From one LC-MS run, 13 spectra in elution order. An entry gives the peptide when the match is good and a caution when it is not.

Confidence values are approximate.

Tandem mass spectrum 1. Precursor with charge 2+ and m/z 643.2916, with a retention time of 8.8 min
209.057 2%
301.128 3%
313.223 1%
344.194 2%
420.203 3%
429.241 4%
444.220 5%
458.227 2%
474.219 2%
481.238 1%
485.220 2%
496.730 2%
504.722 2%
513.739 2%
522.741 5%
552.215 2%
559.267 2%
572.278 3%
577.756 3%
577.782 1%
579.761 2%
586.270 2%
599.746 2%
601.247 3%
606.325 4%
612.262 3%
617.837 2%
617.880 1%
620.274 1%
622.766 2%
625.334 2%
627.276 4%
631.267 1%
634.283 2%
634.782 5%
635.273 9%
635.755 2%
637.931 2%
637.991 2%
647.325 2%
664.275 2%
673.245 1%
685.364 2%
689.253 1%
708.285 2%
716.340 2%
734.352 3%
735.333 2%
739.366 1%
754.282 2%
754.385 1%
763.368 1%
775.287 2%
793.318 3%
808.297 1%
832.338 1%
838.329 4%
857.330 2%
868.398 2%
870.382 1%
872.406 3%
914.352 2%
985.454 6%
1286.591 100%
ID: GGWNHSSMGPGAK - 75%
Fragment annotation: 301.128 [b3], 429.241 [y5], 577.756 [y11-NH3++], 586.270 [y11++], 634.283 [p-H2O++], 634.782 [p-NH3++], 647.325 [y7], 708.285 [b7-H2O], 716.340 [y8-H2O], 734.352 [y8], 857.330 [b8], 914.352 [b9], 985.454 [y10]

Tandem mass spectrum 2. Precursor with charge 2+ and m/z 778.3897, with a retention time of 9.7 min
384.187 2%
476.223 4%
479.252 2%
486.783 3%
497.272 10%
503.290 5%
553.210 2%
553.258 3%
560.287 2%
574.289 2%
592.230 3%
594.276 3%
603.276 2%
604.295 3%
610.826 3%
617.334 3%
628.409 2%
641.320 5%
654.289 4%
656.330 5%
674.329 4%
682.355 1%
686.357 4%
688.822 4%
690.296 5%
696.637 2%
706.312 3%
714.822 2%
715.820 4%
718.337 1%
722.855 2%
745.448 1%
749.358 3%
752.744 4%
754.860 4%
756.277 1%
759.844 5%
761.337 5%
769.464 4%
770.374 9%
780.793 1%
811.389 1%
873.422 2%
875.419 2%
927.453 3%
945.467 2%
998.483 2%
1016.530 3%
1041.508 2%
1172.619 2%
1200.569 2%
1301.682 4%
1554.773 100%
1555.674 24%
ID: PSAQLNAEQNQVTR - 90%
Fragment annotation: 384.187 [b4], 479.252 [b5-H2O], 497.272 [b5], 503.290 [y4], 617.334 [y5], 682.355 [b7], 686.357 [y12++], 811.389 [b8], 927.453 [y8-H2O], 945.467 [y8], 1041.508 [y9-H2O], 1172.619 [y10]

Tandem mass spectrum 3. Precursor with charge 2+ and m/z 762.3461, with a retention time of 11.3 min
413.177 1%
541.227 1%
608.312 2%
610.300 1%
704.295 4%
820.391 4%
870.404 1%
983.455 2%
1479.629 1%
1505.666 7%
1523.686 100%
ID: HSSTQYPDFTNAR - 90%
Fragment annotation: 413.177 [b4], 541.227 [b5], 608.312 [y5], 704.295 [b6], 820.391 [y7], 983.455 [y8], 1523.686 [p]

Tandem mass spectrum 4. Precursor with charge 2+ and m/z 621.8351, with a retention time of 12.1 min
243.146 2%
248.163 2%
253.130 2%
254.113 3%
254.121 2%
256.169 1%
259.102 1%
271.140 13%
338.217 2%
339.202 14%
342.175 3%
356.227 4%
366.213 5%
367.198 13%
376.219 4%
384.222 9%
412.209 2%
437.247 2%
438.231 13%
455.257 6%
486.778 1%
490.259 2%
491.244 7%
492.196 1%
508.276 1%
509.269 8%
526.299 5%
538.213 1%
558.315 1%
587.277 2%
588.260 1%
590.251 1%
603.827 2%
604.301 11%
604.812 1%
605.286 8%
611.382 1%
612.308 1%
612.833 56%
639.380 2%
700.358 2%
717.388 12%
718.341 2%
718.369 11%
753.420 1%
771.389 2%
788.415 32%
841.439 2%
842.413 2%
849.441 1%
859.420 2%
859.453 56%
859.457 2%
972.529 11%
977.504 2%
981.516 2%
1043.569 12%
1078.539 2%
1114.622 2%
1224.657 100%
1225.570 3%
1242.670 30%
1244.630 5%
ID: QAAIAALNNGATK - 90%
Fragment annotation: 243.146 [a3], 248.163 [y2], 253.130 [b3-H2O], 254.113 [b3-NH3], 271.140 [b3], 342.175 [int LNN], 356.227 [a4], 366.213 [b4-H2O], 367.198 [b4-NH3], 376.219 [y4], 384.222 [b4], 437.247 [b5-H2O], 438.231 [b5-NH3], 455.257 [b5], 486.778 [y10++], 490.259 [y5], 508.276 [b6-H2O], 509.269 [b6-NH3], 526.299 [b6], 587.277 [y6-NH3], 604.301 [y6], 611.382 [a7], 612.833 [p-H2O++], 639.380 [b7], 700.358 [y7-NH3], 717.388 [y7], 753.420 [b8], 771.389 [y8-NH3], 788.415 [y8], 841.439 [y9-H2O], 849.441 [b9-H2O], 859.457 [y9], 972.529 [y10], 977.504 [b11-H2O], 1043.569 [y11], 1078.539 [b12-H2O], 1114.622 [y12], 1242.670 [p]

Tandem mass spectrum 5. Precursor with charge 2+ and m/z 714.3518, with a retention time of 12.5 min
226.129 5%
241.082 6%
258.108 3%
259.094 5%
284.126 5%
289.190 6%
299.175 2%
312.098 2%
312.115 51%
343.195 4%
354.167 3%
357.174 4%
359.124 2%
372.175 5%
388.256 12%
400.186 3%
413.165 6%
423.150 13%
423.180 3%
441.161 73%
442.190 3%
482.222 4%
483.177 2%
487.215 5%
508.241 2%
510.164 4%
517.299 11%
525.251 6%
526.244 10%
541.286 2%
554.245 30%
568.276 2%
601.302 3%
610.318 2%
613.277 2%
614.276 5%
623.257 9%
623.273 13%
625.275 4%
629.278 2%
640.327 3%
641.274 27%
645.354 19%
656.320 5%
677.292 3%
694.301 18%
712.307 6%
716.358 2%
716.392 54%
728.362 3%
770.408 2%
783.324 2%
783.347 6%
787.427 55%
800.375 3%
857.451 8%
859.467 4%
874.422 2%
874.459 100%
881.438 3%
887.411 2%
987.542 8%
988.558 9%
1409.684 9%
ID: (pyro)-EAEELSAAQEVAAK - 75%
Fragment annotation: 258.108 [int QE], 284.126 [a3], 289.190 [y3], 312.115 [b3], 343.195 [int LSAA], 354.167 [int EEL-H2O], 357.174 [int QEV], 372.175 [int EEL], 388.256 [y4], 413.165 [a4], 423.150 [b4-H2O], 441.161 [b4], 517.299 [y5], 554.245 [b5], 613.277 [a6], 623.273 [b6-H2O], 641.274 [b6], 645.354 [y6], 694.301 [b7-H2O], 712.307 [b7], 716.392 [y7], 770.408 [y8-NH3], 783.347 [b8], 787.427 [y8], 874.459 [y9], 987.542 [y10]

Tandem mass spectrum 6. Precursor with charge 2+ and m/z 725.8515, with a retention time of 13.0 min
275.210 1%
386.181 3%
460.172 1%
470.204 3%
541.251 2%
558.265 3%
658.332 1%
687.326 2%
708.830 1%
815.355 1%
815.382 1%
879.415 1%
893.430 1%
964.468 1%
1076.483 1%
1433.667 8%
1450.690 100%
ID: QFQT(-h2o)AQENFVEK - 35%
Fragment annotation: 386.181 [b3-H2O], 470.204 [b4-NH3], 558.265 [b5], 815.355 [b7], 893.430 [y7], 964.468 [y8], 1076.483 [b9], 1450.690 [p]

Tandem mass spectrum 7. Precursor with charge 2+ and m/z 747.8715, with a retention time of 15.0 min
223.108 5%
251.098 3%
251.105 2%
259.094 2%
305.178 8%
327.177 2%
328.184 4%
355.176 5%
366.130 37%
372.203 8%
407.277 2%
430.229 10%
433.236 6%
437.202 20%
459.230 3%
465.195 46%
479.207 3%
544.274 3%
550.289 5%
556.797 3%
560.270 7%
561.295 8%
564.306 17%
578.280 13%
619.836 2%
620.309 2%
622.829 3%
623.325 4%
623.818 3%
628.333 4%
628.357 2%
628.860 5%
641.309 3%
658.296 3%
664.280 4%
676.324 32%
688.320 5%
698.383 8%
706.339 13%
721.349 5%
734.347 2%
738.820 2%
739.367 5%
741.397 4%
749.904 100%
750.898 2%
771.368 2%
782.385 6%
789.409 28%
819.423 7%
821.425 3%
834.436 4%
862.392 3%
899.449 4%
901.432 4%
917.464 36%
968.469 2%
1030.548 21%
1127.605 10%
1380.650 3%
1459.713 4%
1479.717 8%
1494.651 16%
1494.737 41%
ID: SYDVIQIDQQTGK - 99%
Fragment annotation: 223.108 [a2], 251.105 [b2], 305.178 [y3], 328.184 [int DVI], 366.130 [b3], 433.236 [y4], 437.202 [a4], 459.230 [y8++], 465.195 [b4], 544.274 [y5-NH3], 556.797 [y10-NH3++], 560.270 [b5-H2O], 561.295 [y5], 578.280 [b5], 622.829 [y11++], 676.324 [y6], 688.320 [b6-H2O], 706.339 [b6], 739.367 [p-NH3++], 789.409 [y7], 819.423 [b7], 899.449 [y8-H2O], 917.464 [y8], 1030.548 [y9], 1494.737 [p]

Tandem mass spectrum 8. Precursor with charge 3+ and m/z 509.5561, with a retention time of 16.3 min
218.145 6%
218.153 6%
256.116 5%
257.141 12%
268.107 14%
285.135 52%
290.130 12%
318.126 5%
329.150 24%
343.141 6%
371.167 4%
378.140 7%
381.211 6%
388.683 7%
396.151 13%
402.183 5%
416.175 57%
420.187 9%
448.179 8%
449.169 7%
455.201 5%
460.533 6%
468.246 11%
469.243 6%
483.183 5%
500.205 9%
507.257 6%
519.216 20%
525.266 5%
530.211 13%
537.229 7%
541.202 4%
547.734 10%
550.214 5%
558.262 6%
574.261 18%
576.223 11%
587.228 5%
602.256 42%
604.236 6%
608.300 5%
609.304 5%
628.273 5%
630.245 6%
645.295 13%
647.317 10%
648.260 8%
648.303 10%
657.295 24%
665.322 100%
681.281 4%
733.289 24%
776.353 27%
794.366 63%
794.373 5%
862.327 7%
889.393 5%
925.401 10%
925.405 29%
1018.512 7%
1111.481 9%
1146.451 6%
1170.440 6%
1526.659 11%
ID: FHMWMEGT(-h2o)GSYAK - 90%
Fragment annotation: 218.153 [y2], 257.141 [a2], 285.135 [b2], 290.130 [int MW-CO], 318.126 [int MW], 371.167 [y10+++], 381.211 [y3], 388.683 [y8-H2O++], 416.175 [b3], 449.169 [int MWM], 460.533 [y12+++], 468.246 [y4], 507.257 [y5-H2O], 525.266 [y5], 530.211 [b9++], 547.734 [y10-NH3++], 574.261 [a4], 602.256 [b4], 608.300 [y6], 647.317 [y7-H2O], 648.303 [y7-NH3], 665.322 [y7], 681.281 [y12-H2O++], 733.289 [b5], 776.353 [y8-H2O], 794.366 [y8], 862.327 [b6], 925.405 [y9], 1111.481 [y10], 1146.451 [b10], 1526.659 [p]

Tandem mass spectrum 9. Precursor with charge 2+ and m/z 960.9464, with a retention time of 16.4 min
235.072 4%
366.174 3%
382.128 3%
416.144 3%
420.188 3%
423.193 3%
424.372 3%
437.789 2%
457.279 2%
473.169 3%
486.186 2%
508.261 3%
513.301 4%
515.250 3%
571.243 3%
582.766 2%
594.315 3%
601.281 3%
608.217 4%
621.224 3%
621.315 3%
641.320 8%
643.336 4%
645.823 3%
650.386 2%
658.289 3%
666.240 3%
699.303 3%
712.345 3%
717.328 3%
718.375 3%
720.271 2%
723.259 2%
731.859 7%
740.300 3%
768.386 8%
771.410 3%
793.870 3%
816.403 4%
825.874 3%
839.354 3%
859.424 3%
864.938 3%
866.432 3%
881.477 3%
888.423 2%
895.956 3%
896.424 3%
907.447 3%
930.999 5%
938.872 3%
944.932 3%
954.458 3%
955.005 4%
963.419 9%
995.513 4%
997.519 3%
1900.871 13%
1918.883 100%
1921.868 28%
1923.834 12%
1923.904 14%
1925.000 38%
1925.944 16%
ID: SGSAM(ox)SADTVNIFNSATTK as its M+3 isotope - 75%
Fragment annotation: 621.315 [y6], 723.259 [b8], 768.386 [y7], 881.477 [y8], 995.513 [y9]

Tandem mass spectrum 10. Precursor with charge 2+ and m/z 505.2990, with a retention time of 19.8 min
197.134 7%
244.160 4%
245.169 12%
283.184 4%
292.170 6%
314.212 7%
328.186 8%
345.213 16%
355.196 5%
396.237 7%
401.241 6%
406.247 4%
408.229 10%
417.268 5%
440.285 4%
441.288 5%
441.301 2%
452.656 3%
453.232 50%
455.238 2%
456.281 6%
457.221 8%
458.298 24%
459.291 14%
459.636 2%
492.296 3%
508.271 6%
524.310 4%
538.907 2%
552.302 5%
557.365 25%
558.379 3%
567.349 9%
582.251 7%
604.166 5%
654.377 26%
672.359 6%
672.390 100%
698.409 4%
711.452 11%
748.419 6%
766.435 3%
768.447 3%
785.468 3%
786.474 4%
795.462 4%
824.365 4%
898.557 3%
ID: (pyro)-ELLDVLTPK - 90%
Fragment annotation: 328.186 [y3-NH3], 345.213 [y3], 440.285 [y4-H2O], 453.232 [b4], 458.298 [y4], 524.310 [a5], 552.302 [b5], 557.365 [y5], 654.377 [y6-H2O], 672.390 [y6], 748.419 [b7-H2O], 766.435 [b7], 768.447 [y7-NH3], 785.468 [y7], 898.557 [y8]

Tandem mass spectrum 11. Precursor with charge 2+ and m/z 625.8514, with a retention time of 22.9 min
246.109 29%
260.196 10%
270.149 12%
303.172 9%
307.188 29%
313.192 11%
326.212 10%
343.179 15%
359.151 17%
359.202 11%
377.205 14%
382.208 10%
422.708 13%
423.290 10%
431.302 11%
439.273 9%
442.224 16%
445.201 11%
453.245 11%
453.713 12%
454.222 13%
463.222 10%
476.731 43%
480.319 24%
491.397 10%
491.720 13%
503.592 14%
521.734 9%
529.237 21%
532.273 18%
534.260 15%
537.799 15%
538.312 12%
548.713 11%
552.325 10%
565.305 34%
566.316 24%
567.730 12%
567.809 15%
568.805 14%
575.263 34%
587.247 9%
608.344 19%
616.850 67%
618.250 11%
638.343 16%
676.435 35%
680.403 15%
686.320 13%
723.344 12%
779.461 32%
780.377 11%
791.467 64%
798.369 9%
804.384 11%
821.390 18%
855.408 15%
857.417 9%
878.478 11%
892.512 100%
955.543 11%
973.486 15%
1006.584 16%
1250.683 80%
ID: TGSLTDFVAVLK - 99%
Fragment annotation: 246.109 [b3], 260.196 [y2], 442.224 [b5-H2O], 566.316 [y11-H2O++], 575.263 [b6], 616.850 [p-H2O++], 676.435 [y6], 791.467 [y7], 821.390 [b8], 892.512 [y8], 973.486 [b10-H2O]

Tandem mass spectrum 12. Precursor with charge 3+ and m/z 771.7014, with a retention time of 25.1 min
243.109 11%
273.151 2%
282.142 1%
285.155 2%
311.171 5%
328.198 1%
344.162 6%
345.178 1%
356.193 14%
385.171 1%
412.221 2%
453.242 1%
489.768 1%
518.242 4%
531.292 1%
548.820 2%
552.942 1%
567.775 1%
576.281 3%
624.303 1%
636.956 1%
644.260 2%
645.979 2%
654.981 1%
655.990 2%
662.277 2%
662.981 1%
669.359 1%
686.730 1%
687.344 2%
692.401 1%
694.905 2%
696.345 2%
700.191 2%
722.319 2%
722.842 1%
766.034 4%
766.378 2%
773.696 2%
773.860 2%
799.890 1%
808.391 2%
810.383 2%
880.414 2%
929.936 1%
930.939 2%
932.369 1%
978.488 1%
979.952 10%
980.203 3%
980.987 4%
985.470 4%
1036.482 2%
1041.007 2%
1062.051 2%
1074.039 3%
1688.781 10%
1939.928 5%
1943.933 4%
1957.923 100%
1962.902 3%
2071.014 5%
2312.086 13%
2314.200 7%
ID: GNALPTAAAPESALPASEGLLPPM and a calcium ion in place of two protons (+37.947 Da), position not fixed by the fragments - 40%
Fragment annotation: 243.109 [b3], 311.171 [int AAAP], 328.198 [a4], 344.162 [y3], 356.193 [b4], 385.171 [int PASE], 412.221 [int PTAAA], 453.242 [b5], 766.034 [p-NH3+++], 1688.781 [y17], 1939.928 [y20-H2O], 1957.923 [y20], 2071.014 [y21]

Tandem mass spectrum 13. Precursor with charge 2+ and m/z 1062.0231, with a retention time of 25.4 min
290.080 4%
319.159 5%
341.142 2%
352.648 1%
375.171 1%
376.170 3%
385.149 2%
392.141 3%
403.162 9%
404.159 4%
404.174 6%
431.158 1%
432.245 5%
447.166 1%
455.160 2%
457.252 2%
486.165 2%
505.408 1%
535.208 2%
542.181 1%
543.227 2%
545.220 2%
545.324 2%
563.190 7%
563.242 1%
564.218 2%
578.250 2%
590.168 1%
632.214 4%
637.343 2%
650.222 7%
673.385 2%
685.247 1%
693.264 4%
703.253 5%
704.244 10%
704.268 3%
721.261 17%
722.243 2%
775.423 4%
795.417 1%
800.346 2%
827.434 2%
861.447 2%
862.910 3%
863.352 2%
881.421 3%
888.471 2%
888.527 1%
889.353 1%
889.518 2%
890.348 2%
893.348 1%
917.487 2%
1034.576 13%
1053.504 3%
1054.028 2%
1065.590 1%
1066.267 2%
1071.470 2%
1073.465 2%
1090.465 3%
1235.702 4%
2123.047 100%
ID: C(cam)EIC(cam)SAPATVFLTQIIN(deam)GK - 95%
Fragment annotation: 290.080 [b2], 319.159 [y3], 375.171 [a3], 385.149 [b3-H2O], 403.162 [b3], 432.245 [y4], 545.324 [y5], 563.190 [b4], 632.214 [b5-H2O], 650.222 [b5], 673.385 [y6], 693.264 [a6], 703.253 [b6-H2O], 721.261 [b6], 889.353 [b8], 917.487 [y17++], 1034.576 [y9], 1053.504 [p-NH3++], 2123.047 [p]

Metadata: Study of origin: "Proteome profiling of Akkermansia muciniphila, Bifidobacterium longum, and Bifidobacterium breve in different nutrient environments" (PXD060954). Origin (species): Akkermansia muciniphila ATCC BAA-835. The study asks how glycans shape growth and protein expression of Akkermansia muciniphila, Bifidobacterium breve and Bifidobacterium longum in monoculture and pairwise co-culture. Cultures were grown anaerobically for 24 h in BHI base medium alone or with glucose + N-acetylglucosamine, mucin or arabinoxylan, with three biological replicates each, and analysed by label-free proteomics. The sample: strain: ATCC BAA-835; treatment: monoculture; medium: BHI base medium; material: cell pellet; time: 24 h. Peptides were produced with trypsin as the protease. Run on timsTOF Pro.